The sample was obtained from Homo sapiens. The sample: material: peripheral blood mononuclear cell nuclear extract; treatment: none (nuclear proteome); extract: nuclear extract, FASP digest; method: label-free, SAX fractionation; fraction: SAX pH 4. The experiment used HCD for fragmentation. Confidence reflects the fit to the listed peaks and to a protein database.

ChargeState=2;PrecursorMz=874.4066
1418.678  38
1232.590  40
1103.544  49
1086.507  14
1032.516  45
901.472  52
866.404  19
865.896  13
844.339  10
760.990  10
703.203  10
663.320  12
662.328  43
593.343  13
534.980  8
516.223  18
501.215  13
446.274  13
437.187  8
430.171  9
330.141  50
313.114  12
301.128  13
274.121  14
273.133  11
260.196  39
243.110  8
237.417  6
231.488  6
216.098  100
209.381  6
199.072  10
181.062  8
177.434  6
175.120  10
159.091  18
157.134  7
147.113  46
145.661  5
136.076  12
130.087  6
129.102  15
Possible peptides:
1) SQNWEAMGNHFWIK - confident
Theoretical neutral mass: 1746.7937 Da | Share of listed intensity explained: 77% | Bond coverage: 10 of 13 | Protein match: Transformation/transcription domain-associated protein (TRRAP, Q9Y4A5) | Measured neutral mass: 1746.799 Da | Order taken from the database: S1-Q2, G8-H10
Peaks accounted for: 129.102 y(1)-H2O, 130.087 y(1)-NH3, 147.113 y(1), 159.091 W immonium, 199.072 b(2)-NH3, 216.098 b(2), 243.110 int. QN, 260.196 y(2), 273.133 int. NW-CO, 301.128 int. NW, 313.114 b(3)-NH3, 330.141 b(3), 430.171 int. NWE, 446.274 y(3), 516.223 b(4), 593.343 y(4), 865.896 parent-NH3++, 866.404 parent-NH3++ M+1, 901.472 y(7), 1032.516 y(8), 1086.507 y(9)-NH3, 1103.544 y(9), 1232.590 y(10), 1418.678 y(11)